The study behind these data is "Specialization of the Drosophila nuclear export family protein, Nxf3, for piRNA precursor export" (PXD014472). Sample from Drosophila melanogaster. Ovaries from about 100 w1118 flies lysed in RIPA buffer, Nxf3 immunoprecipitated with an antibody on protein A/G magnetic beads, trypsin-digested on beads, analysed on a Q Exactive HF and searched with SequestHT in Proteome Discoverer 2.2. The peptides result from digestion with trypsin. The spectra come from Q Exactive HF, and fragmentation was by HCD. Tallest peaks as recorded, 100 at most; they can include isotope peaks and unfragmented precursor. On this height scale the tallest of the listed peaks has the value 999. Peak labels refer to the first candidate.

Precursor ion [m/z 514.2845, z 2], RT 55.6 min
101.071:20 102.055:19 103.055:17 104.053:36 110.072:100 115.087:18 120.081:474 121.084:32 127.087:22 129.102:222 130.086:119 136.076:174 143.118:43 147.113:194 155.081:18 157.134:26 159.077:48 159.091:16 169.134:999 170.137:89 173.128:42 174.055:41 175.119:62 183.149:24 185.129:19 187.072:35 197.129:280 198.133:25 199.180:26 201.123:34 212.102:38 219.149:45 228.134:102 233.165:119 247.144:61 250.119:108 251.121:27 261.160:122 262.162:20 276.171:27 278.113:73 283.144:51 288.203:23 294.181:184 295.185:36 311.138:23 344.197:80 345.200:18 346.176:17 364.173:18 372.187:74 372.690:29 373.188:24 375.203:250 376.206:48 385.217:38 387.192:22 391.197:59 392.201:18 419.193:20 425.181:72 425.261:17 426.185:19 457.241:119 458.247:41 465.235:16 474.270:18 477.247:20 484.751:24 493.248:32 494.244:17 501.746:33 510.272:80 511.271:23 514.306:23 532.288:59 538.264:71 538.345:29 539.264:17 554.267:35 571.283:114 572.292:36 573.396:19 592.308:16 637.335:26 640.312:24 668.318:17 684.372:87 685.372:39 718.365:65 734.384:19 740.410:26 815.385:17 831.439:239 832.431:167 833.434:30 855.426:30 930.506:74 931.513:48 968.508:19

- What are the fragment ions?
  y1 147.113, y2 294.181, y3 457.241, y4 571.283, y5 684.372, y6 831.439, y7 930.506, b2 197.129, b3 344.197, b6 734.384, y1-H2O 129.102, y1-NH3 130.086, y2-H2O 276.171, y4-NH3 554.267, a2 169.134, int(VF-CO) 219.149, int(LN) 228.134, int(FL-CO) 233.165, int(VF) 247.144, int(NY-CO) 250.119, int(FL) 261.160, int(NY) 278.113, int(YF-CO) 283.144, int(YF) 311.138, int(FLN) 375.203, int(LNY) 391.197, int(NYF) 425.181, int(VFLN) 474.270, int(FLNY) 538.264, F immonium 120.081, Y immonium 136.076, F immonium iso1 121.084, a2 iso1 170.137, b2 iso1 198.133, int(NY-CO) iso1 251.121, int(FL) iso1 262.162, y2 iso1 295.185, b3 iso1 345.200, int(FLN) iso1 376.206, int(LNY) iso1 392.201, int(NYF) iso1 426.185, y3 iso1 458.247, int(FLNY) iso1 539.264, y5 iso1 685.372, y7 iso1 931.513

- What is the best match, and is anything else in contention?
  - PVFLNYFK (99%)